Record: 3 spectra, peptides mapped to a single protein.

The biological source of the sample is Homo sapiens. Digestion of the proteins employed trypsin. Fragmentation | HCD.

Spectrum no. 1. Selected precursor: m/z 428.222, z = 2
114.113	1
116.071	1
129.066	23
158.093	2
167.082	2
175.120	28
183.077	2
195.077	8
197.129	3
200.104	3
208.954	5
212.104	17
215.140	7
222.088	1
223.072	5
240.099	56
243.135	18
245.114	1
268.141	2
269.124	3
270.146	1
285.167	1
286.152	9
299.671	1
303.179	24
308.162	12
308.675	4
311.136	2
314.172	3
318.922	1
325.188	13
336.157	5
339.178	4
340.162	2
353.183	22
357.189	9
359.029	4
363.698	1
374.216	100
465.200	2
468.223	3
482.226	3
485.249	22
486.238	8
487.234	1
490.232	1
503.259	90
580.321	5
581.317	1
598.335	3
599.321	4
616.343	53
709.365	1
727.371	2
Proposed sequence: [Gln->pyro-Glu]-QQLEAQR
Probability correct: 99%
Identified fragments: y1 at 175.120 | y2 at 303.179 | y3 at 374.216 | y4 at 503.259 | y5 at 616.343 | y5++ at 308.675 | b2 at 240.099 | b3 at 353.183 | b4 at 482.226 | y1-NH3 at 158.093 | y2-H2O at 285.167 | y2-NH3 at 286.152 | y3-NH3 at 357.189 | y4-H2O at 485.249 | y5-H2O at 598.335 | y5-NH3 at 599.321 | y5-H2O++ at 299.671 | y6-NH3 at 727.371 | y6-H2O++ at 363.698 | b2-H2O at 222.088 | b2-NH3 at 223.072 | b3-NH3 at 336.157 | b4-NH3 at 465.200 | a2 at 212.104 | a3 at 325.188 | internal AQ at 200.104 | internal LE-CO at 215.140 | internal LE at 243.135 | internal LEA at 314.172

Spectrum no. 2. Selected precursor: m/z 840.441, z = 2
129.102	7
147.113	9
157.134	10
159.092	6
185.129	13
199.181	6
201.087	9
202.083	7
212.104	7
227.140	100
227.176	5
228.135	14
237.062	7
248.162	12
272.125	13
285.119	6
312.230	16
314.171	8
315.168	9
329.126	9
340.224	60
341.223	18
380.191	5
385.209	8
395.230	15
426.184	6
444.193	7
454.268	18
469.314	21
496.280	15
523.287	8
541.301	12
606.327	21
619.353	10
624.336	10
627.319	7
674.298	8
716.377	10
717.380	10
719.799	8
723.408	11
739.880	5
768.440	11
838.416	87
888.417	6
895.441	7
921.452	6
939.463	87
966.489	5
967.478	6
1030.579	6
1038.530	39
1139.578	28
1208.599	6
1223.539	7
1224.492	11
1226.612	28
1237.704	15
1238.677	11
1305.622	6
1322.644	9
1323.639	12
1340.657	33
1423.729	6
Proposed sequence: [Acetyl]-AIINSTVTPNMTFTK
Probability correct: 99%
Identified fragments: y1 at 147.113 | y2 at 248.162 | y3 at 395.230 | y4 at 496.280 | y5 at 627.319 | y7 at 838.416 | y8 at 939.463 | y9 at 1038.530 | y10 at 1139.578 | y11 at 1226.612 | y12 at 1340.657 | b2 at 227.140 | b3 at 340.224 | b4 at 454.268 | b5 at 541.301 | y1-H2O at 129.102 | y8-H2O at 921.452 | y11-H2O at 1208.599 | y12-H2O at 1322.644 | y12-NH3 at 1323.639 | b5-H2O at 523.287 | b6-H2O at 624.336 | b7-H2O at 723.408 | a3 at 312.230 | internal II-CO at 199.181 | internal NS at 202.083 | internal PN at 212.104 | internal II at 227.176 | internal IN at 228.135 | internal INS at 315.168 | internal TPNM at 444.193

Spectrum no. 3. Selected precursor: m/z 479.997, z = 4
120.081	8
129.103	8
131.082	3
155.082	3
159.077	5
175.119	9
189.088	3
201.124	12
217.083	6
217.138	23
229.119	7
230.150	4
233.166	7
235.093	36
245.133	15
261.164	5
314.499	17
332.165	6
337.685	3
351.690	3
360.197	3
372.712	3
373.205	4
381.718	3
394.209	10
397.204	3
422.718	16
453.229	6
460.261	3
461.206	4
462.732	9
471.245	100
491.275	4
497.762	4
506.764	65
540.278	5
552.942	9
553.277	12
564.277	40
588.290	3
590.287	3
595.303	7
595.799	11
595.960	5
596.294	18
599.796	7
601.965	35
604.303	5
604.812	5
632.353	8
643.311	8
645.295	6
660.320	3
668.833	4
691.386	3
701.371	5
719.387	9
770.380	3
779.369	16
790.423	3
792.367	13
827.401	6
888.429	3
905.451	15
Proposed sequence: LFRSQSADAPGPTERER
Probability correct: 99%
Identified fragments: y1 at 175.119 | y3 at 460.261 | y6++ at 394.209 | y7++ at 422.718 | y8++ at 471.245 | y8+++ at 314.499 | y9++ at 506.764 | y10++ at 564.277 | y11++ at 599.796 | y12++ at 643.311 | y15+++ at 552.942 | y16+++ at 601.965 | b5 at 632.353 | b6 at 719.387 | b6++ at 360.197 | b7 at 790.423 | b8 at 905.451 | b8++ at 453.229 | y6-NH3 at 770.380 | y7-NH3 at 827.401 | y8-NH3++ at 462.732 | y9-H2O++ at 497.762 | b6-H2O at 701.371 | b8-NH3 at 888.429 | a2 at 233.166 | a6 at 691.386 | internal SA-CO at 131.082 | internal PG at 155.082 | internal SA at 159.077 | imm(F) at 120.081 | y15+++ 13C at 553.277

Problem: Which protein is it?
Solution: Homer protein homolog 3 (HOMER3, Q9NSC5).

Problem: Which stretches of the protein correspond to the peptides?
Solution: AIINSTVTPNMTFTK (58-72), LFRSQSADAPGPTERER (154-170), QQLEAQR (215-221).

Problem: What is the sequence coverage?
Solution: 11% of the sequence (39 out of 361 residues).